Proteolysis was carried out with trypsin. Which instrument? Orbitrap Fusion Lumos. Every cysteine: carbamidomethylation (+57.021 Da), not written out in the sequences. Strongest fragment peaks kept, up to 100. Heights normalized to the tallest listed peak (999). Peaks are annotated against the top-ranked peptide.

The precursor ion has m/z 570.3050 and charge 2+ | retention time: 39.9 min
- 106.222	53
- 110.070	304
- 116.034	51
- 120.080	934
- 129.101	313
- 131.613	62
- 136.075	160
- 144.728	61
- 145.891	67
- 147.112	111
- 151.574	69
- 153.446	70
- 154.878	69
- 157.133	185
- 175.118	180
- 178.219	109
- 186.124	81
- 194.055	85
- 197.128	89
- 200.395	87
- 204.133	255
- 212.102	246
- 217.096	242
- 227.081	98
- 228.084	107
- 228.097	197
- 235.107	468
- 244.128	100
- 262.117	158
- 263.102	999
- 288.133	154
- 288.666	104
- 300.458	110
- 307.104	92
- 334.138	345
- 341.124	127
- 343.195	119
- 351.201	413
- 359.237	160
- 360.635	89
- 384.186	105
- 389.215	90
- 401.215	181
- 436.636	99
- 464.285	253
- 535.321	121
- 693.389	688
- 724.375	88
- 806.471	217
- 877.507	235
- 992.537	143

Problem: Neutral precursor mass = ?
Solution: By the relation M = (m/z − 1.00728) × 2, M is 1138.595 Da.

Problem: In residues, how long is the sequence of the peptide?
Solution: Peptide length = 11 residues.

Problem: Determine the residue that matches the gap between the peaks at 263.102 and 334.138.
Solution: Gap 71.036: alanine (A), residue mass 71.037.

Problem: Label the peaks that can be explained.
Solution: 120.08 F immonium | 129.10 y1-H2O | 147.11 y1 | 186.12 y2-H2O | 204.13 y2 | 235.11 a2 | 263.10 b2 | 334.14 b3 | 343.20 int(ALGT) | 351.20 y3 | 389.22 int(ALFG) | 464.29 y4 | 535.32 y5 | 693.39 y7 | 806.47 y8 | 877.51 y9 | 992.54 y10

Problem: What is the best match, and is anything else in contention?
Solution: FN(deam)ALGTALFGK
P(correct): 99%

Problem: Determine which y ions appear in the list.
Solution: y1, y2, y3, y4, y5, y7, y8, y9 and y10.

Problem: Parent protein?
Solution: Short-chain dehydrogenase/reductase SDR (Fjoh_3192, A5FF05), residues 215 to 225.